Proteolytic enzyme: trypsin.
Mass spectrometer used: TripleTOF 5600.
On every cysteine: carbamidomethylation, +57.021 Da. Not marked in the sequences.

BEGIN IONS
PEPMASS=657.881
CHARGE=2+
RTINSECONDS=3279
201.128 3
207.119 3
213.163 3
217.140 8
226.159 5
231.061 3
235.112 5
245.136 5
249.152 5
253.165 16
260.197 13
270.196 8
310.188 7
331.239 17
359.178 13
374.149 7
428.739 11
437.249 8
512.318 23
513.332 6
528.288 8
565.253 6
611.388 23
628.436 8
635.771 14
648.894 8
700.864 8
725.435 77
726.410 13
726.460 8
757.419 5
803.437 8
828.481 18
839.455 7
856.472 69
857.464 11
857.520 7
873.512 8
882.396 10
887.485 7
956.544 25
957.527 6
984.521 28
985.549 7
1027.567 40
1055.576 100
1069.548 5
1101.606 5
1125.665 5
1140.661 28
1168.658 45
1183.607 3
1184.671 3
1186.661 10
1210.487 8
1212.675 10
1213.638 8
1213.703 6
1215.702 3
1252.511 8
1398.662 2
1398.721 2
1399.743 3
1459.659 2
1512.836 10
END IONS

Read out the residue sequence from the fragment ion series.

At charge 2+, a precursor m/z of 657.881 gives a neutral mass of 1313.747 Da.

y ions in order from the C-terminus, measured from water plus a proton (19.018):
y2 260.197: +241.179 = possibly K + L/I (order not shown)
y3 331.239: +71.042 = A
y? 803.437: +472.198 = unidentified residues
End of the y ladder to MH+: 511.32 = unidentified residues

b-ion ladder, read starting at the N-terminus, from a single proton (1.007):
b2 270.196: +269.189 = possibly L/I + R (order not shown)
b4 512.318: +242.122 = possibly E + L/I, or K + N (order not shown)
b5 611.388: +99.070 = V
b6 725.435: +114.047 = N
b7 856.472: +131.037 = M
b8 984.521: +128.049 = Q
b9 1055.576: +71.055 = A
b10 1168.658: +113.082 = L/I
(MH+ - H2O) less the final b ion: 128.09 = K

Reading, N- to C-terminus: (269.189 Da)(242.122 Da)VNMQALK (unresolved stretches are given as masses). Mass does not tell L from I, so L stands for either.

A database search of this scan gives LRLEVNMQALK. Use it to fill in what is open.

269.189: LR, 269.185 by calculation
242.122: LE, 242.127 by calculation
The whole peptide comes to 1313.749 Da, against 1313.747 measured.

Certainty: 0.99
What each peak is: 253.17: b2-NH3; 260.20: y2; 270.20: b2; 331.24: y3; 374.15: internal NMQ; 428.74: b7²⁺; 512.32: b4; 528.29: b9²⁺; 611.39: b5; 725.44: b6; 803.44: y7; 828.48: a7; 839.46: b7-NH3; 856.47: b7; 984.52: b8; 1027.57: y9-H2O; 1055.58: b9; 1140.66: a10; 1168.66: b10